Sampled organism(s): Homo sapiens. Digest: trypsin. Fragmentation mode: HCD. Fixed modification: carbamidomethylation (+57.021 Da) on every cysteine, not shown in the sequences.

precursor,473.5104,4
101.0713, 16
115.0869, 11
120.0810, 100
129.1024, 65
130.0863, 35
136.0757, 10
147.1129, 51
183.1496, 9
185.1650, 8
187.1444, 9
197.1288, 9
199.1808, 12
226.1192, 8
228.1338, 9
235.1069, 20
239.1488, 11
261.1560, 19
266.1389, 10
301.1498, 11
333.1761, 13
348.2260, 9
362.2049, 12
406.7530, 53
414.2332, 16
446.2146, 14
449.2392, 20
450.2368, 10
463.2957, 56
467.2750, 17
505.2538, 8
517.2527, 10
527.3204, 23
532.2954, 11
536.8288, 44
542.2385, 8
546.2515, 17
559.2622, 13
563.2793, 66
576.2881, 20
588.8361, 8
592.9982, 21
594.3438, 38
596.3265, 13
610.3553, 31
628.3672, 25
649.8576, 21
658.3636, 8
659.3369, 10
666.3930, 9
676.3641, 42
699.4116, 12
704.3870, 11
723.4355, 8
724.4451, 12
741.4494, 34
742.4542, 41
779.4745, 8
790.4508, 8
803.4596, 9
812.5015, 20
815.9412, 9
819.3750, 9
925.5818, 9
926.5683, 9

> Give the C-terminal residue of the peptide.
Lysine (K).

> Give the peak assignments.
- y1 +K, 147.1129
- y3 +GE, 333.1761
- y6 +RPI, 699.4116
- y7 +I, 812.5015
- y7++, 406.7530
- y8 +L, 925.5818
- y8++, 463.2957
- y9++ +F, 536.8288
- y10++ +D, 594.3438
- y11++ +Q, 658.3636
- y15+++, 592.9982
- b4, 505.2538
- b5 +A, 576.2881
- b7 +QD, 819.3750
- b11+++, 450.2368
- y1-H2O, 129.1024
- y1-NH3, 130.0863
- y11-NH3++, 649.8576
- b5-NH3, 559.2622
- Q immonium, 101.0713
- F immonium, 120.0810

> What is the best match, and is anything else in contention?
NSRFAQDFLIRPIGEK
P(correct): 0.99

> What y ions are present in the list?
y1, y3, y6, y7, y8, y9, y10, y11 and y15.

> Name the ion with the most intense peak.
m/z 120.0810 = F immonium; the immonium ion of phenylalanine.